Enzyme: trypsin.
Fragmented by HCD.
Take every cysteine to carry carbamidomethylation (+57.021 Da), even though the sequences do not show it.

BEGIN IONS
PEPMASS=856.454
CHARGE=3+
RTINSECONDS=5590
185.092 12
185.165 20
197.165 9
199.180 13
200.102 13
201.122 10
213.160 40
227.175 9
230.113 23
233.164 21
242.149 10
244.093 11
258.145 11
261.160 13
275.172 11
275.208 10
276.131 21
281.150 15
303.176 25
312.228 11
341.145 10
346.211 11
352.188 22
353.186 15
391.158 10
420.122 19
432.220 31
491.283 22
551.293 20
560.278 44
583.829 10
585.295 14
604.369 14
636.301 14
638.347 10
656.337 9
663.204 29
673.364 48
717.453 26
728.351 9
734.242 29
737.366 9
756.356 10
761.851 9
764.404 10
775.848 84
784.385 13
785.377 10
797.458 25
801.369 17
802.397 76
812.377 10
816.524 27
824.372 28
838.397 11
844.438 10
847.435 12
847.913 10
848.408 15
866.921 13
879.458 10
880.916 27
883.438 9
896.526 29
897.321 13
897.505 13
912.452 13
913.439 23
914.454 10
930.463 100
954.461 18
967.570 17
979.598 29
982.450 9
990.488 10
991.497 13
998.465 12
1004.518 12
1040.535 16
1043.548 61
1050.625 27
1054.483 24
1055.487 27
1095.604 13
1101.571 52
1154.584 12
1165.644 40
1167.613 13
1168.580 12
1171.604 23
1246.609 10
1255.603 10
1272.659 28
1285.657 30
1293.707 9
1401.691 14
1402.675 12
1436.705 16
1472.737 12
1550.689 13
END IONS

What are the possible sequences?
VLVTQQQVAQAETQLQELQEQR - 0.99

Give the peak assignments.
303.176: y2
432.220: y3
560.278: y4
673.364: y5
802.397: y6
930.463: y7
1043.548: y8
1171.604: y9
1272.659: y10
1401.691: y11
1472.737: y12
213.160: b2
312.228: b3
797.458: b7
896.526: b8
967.570: b9
1095.604: b10
656.337: y5-17
784.385: y6-18
785.377: y6-17
912.452: y7-18
913.439: y7-17
1154.584: y9-17
728.351: y12-17(2+)
185.165: a2

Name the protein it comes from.
E3 ubiquitin-protein ligase TRIM65 (Trim65, Q8BFW4), residues 147 to 168.

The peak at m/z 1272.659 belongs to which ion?
Assignment for m/z 1272.659: y10, i.e. the last 10 residues (TQLQELQEQR), charge 1+.

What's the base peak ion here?
m/z 930.463 corresponds to y7, i.e. the last 7 residues (QELQEQR), charge 1+.

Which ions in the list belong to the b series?
b2, b3, b7, b8, b9 and b10.